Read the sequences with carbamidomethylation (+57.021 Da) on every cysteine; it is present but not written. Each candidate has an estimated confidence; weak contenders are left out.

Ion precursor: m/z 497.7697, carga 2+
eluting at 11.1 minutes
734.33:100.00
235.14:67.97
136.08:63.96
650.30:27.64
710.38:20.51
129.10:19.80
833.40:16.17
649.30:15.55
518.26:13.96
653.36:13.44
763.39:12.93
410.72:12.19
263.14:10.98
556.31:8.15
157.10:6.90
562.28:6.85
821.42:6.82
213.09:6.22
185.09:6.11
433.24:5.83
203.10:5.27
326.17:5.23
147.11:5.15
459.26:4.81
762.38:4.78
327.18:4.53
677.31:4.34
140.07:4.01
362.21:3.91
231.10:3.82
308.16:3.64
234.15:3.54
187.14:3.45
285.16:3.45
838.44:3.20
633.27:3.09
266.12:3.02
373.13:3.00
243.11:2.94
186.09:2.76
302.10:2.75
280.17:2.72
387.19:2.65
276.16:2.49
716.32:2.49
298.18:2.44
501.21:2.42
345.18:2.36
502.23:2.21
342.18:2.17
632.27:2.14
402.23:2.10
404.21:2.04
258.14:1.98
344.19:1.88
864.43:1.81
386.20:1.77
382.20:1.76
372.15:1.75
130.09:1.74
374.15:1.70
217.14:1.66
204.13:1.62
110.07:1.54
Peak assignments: 147.11: y1 | 204.13: y2 | 402.23: y4 | 459.26: y5 | 556.31: y6 | 653.36: y7 | 327.18: y7^2 | 710.38: y8 | 838.44: y9 | 157.10: b2 | 285.16: b3 | 342.18: b4 | 130.09: y1-NH3 | 821.42: y9-NH3 | 410.72: y9-H2O^2 | 129.10: a2
Leading candidate: GVQGPPGPTGK
Confidence: high, 99%
Modified residues: none | Formula: C43H71N13O14 | Calculated mass: 993.5243 Da | Intensity explained: 20% | Cleavages seen: 8 of 10

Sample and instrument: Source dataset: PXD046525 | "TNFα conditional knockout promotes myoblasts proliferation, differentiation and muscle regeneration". Organism: Mus musculus. Recorded for this sample: material: primary myoblasts; genotype: floxed control (Tnf flox); time: 2 days differentiation; extract: nuclear protein fraction. Digestion of the proteins employed trypsin. Recorded with HCD fragmentation (instrument: Orbitrap Exploris 480).